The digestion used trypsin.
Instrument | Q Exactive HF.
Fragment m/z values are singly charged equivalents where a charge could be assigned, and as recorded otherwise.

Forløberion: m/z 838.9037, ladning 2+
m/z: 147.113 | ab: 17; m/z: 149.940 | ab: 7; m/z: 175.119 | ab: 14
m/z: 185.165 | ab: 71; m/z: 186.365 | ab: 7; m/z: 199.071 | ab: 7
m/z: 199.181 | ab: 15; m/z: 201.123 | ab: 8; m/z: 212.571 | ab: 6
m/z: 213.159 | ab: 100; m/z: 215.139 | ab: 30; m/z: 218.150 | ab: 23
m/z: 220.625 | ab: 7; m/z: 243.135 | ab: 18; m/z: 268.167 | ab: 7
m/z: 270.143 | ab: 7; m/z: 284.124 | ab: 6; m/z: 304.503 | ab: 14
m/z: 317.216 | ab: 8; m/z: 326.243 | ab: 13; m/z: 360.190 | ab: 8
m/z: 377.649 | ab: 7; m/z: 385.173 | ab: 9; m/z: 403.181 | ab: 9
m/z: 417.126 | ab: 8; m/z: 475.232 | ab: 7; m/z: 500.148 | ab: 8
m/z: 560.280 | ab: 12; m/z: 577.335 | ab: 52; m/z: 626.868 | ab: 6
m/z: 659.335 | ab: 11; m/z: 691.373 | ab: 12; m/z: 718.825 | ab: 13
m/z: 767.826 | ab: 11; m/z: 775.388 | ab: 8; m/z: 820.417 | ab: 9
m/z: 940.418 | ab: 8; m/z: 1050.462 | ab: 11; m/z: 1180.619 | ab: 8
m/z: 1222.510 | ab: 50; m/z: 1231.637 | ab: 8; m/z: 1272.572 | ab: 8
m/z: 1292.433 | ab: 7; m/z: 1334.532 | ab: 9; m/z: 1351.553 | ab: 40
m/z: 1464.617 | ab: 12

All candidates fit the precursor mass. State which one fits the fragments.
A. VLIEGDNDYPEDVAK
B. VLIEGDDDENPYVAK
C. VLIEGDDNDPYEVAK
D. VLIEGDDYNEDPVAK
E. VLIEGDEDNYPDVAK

Best fit: B

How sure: 99%
Identified fragments:
147.113  y1
185.165  a2
201.123  y2-NH3
213.159  b2
215.139  IE-CO internal
218.150  y2
243.135  IE internal
317.216  y3
326.243  b3
360.190  PYV internal
417.126  EGDD internal
577.335  y5
691.373  y6
820.417  y7
1050.462  y9
1222.510  y11
1334.532  y12-NH3
1351.553  y12